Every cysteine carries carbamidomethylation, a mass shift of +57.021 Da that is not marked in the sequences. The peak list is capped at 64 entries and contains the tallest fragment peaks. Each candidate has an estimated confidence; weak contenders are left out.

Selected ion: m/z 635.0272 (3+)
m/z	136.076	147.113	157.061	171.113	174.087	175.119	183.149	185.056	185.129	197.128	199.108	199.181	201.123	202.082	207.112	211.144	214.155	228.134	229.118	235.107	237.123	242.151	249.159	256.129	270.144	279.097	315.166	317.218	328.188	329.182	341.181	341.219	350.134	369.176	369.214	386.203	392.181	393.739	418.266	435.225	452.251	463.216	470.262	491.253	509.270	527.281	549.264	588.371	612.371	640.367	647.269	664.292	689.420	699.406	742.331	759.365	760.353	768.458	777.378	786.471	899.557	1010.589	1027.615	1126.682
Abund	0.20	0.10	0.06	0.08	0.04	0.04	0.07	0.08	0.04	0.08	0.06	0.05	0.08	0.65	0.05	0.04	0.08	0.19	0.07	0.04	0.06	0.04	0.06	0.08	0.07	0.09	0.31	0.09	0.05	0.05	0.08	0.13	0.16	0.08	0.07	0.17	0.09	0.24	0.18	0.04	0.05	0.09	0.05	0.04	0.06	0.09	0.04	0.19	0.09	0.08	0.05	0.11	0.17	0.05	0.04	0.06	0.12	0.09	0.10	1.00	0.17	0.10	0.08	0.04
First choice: SNLAYDIVQLPTGLTGIK
ID confidence: 90%
Modified residues: none
Calculated mass: 1902.0462 Da
Bond coverage: 14 of 17
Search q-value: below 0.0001
From protein: Heat shock 70 kDa protein 4 (HSPA4, P34932)
Location: 85-102
Taxon: Homo sapiens
Precursor neutral mass: 1902.060 Da
Residues the ladder does not order: S1-N2, G13-L14, G16-I17
Peak labels: {"136.08": "immonium Y", "147.11": "y1", "171.11": "int GL", "174.09": "a2", "183.15": "int LP-CO", "185.06": "b2-NH3", "185.13": "int LA", "199.11": "int PT", "201.12": "y4-NH3++", "202.08": "b2", "207.11": "int AY-CO", "211.14": "int LP", "214.16": "int QL-CO", "228.13": "int NL", "229.12": "int DI", "235.11": "int AY", "242.15": "int QL", "256.13": "int PTG", "279.10": "int YD", "315.17": "b3", "317.22": "y3", "328.19": "int DIV", "329.18": "int GLTG", "341.22": "int IVQ", "350.13": "int AYD", "369.18": "b4-NH3", "369.21": "int LPTG", "386.20": "b4", "392.18": "int YDI", "393.74": "y8++", "418.27": "y4", "463.22": "int LAYD", "470.26": "int PTGLT", "491.25": "int YDIV", "527.28": "int PTGLTG", "549.26": "b5", "588.37": "y6", "647.27": "b6-NH3", "664.29": "b6", "689.42": "y7", "759.37": "b7-H2O", "760.35": "b7-NH3", "768.46": "y8-H2O", "777.38": "b7", "786.47": "y8", "899.56": "y9", "1010.59": "y10-NH3", "1027.62": "y10", "1126.68": "y11"}

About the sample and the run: The sample under study is from Homo sapiens. Conditions of this sample: strain: RT-112; material: cultured cells; genotype: empty vector control; health: urothelial carcinoma; medium: DMEM GlutaMAX with 10% fetal calf serum. Digestion enzyme: trypsin. Acquisition: HCD on Q Exactive.